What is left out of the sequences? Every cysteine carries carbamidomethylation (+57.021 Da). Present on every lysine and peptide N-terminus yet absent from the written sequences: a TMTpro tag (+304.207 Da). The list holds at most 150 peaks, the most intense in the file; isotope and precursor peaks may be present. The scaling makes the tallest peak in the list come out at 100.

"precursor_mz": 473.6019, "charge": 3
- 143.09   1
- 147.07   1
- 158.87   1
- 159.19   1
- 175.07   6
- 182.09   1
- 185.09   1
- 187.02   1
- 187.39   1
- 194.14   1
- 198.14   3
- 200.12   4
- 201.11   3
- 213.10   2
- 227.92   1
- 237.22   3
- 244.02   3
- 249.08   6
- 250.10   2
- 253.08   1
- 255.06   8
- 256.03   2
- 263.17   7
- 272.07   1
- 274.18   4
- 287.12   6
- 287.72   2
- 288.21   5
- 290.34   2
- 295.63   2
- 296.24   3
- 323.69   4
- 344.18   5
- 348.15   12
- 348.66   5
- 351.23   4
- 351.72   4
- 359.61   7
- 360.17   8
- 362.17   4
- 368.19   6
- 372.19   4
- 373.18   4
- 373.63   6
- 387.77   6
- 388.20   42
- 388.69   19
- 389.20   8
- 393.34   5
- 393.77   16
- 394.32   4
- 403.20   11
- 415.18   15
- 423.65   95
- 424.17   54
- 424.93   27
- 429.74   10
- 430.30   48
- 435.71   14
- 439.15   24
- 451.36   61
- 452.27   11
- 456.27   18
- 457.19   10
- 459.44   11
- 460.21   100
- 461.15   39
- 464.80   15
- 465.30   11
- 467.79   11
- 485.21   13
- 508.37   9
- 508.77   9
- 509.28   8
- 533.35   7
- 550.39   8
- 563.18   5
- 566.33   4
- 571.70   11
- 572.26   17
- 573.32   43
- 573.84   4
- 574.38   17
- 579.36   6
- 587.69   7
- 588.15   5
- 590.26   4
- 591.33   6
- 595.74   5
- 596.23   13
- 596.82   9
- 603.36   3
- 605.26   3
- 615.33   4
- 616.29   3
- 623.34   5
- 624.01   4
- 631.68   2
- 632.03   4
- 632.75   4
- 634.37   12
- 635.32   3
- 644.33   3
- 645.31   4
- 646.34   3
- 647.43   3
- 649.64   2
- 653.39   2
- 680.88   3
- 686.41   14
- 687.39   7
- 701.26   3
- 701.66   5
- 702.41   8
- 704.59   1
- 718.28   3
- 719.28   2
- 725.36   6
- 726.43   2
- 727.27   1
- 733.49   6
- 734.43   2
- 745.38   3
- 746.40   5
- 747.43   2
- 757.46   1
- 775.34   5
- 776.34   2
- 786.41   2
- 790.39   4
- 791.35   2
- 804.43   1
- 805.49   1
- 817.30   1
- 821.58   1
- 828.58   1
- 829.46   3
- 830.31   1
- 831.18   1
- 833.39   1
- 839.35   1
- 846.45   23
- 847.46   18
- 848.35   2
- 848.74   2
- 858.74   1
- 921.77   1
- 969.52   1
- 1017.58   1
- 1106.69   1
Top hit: GLDQGALGEVR
Probability correct: 99%
Modifications: only the fixed ones; Elemental formula: C54[13C]7H104N16[15N]2O20; Monoisotopic mass: 1417.7850 Da; Error: -0.8 ppm; Bonds covered: 9 of 10; From protein: Uncharacterized protein (KY5_3167c, A0A291Q9M7); Residues whose order the peaks leave open: L2-D3
What each peak is: 175.07 y1 | 274.18 y2 | 362.17 b1 | 388.20 b5 2+ | 403.20 y3 | 423.65 b6 2+ | 460.21 y4 | 461.15 y4 isotope | 467.79 precursor-H2O 3+ | 508.77 b8 2+ | 572.26 b3-H2O | 573.32 y5 or b9 2+ | 590.26 b3 | 644.33 y6 | 718.28 b4 | 775.34 b5 | 776.34 b5 isotope | 846.45 b6

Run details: The sample was obtained from Streptomyces formicae. Recorded for this sample: material: whole-cell biomass; medium: SFM agar; time: 5 days growth. Enzyme used for proteolysis: trypsin. Instrument: Orbitrap Eclipse (fragmentation by CID). Fragment tolerance: 0.5 m/z.